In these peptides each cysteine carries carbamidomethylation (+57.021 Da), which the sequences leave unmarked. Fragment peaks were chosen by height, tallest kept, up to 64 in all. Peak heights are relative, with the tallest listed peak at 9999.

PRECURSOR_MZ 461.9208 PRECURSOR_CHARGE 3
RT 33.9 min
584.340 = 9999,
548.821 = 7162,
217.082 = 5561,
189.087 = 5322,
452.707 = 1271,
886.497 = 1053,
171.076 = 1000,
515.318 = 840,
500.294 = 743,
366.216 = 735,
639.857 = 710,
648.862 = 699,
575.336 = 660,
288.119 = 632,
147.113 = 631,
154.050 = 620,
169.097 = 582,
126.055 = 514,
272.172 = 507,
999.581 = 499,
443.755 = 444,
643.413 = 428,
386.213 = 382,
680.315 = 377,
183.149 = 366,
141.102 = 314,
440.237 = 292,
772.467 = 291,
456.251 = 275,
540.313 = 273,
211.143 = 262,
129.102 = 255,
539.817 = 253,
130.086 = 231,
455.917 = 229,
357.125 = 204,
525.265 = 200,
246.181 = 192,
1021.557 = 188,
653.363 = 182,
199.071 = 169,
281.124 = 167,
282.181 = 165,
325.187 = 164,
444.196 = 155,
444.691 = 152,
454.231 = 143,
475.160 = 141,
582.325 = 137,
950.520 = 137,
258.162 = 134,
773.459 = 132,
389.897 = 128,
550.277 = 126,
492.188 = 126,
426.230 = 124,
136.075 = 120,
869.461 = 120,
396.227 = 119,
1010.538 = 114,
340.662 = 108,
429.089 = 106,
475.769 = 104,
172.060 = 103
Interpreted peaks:
- y1-H2O, 129.102
- y1-NH3, 130.086
- int(AP-CO), 141.102
- y1, 147.113
- int(AP), 169.097
- int(PL-CO), 183.149
- a2, 189.087
- b2-H2O, 199.071
- int(PL), 211.143
- b2, 217.082
- y2, 246.181
- y5 2+, 258.162
- int(APL), 282.181
- b3, 288.119
- int(PLN), 325.187
- y10 3+, 366.216
- y11 3+, 389.897
- int(APLN), 396.227
- y8 2+, 443.755
- int(PLNE), 454.231
- prec-H2O 3+, 455.917
- prec-H2O 3+ isotope, 456.251
- y9 2+, 500.294
- y5, 515.318
- y10-H2O 2+, 539.817
- y10-NH3 2+, 540.313
- y10 2+, 548.821
- y11-H2O 2+, 575.336
- int(PLNEK), 582.325
- y11 2+, 584.340
- y12-H2O 2+, 639.857
- y6, 643.413
- y12 2+, 648.862
- y8, 886.497
- y9, 999.581
Proposed sequence: SEAPLNEKPATVK, probability 99%
Modified residues: none
Elemental formula: C60H102N16O21
Calculated mass: 1382.7405 Da
Mass error: +0.0 ppm
Share of listed intensity explained: 83%
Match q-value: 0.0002
Protein match: Small ribosomal subunit protein uS19B (rps1502, Q9UTQ6)
Location: 74-86
Measured neutral mass: 1382.741 Da
Order not fixed by the main ion series: N6-E7, P9-T11

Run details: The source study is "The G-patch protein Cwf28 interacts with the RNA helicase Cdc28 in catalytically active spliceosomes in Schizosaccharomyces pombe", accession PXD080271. The sample was obtained from Schizosaccharomyces pombe. Proteolysis was carried out with trypsin. These are HCD spectra acquired on LTQ Orbitrap Elite.